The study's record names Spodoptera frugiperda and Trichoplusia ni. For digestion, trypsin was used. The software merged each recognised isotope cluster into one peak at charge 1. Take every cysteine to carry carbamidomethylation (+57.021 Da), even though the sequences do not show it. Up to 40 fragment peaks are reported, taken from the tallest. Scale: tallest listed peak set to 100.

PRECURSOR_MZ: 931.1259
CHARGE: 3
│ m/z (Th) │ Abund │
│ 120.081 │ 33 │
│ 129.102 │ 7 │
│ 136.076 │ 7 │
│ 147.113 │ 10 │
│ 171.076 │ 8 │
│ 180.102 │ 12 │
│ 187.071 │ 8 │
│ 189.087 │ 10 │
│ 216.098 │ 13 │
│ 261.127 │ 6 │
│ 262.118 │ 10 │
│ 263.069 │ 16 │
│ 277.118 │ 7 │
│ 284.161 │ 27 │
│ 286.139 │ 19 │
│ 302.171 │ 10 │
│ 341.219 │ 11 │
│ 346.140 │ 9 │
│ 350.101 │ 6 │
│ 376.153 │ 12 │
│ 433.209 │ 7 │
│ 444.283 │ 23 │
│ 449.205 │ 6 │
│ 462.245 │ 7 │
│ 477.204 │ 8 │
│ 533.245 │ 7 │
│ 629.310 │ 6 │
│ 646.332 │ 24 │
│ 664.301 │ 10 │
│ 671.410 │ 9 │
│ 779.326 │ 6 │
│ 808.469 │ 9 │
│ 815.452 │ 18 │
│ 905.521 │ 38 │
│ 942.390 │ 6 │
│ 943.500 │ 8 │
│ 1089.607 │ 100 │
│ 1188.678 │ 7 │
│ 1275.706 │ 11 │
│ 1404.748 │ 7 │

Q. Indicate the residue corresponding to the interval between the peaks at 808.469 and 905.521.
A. The residue matching the gap of 97.052 is proline (P), residue mass 97.053.

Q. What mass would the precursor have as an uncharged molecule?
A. 2790.356 Da, obtained as 3 × (m/z − 1.00728).

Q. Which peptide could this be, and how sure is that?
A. STLM[Oxidation]DSLFNTNFESVPSPHNLPTVK (99%)

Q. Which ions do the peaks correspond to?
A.
120.08: imm(F)
129.10: y1-H2O
147.11: y1
171.08: b2-H2O
189.09: b2
216.10: internal NT
261.13: internal LM[Oxidation]
262.12: internal FN
263.07: internal M[Oxidation]D
277.12: internal FE
284.16: b3-H2O
302.17: b3
350.10: internal M[Oxidation]DS
376.15: internal LM[Oxidation]D
444.28: y4
449.21: b4
462.25: internal PHNL
477.20: internal TLM[Oxidation]D
533.25: internal PSPHN
646.33: internal PSPHNL
671.41: y6
808.47: y7
905.52: y8
1089.61: y10
1188.68: y11
1275.71: y12
1404.75: y13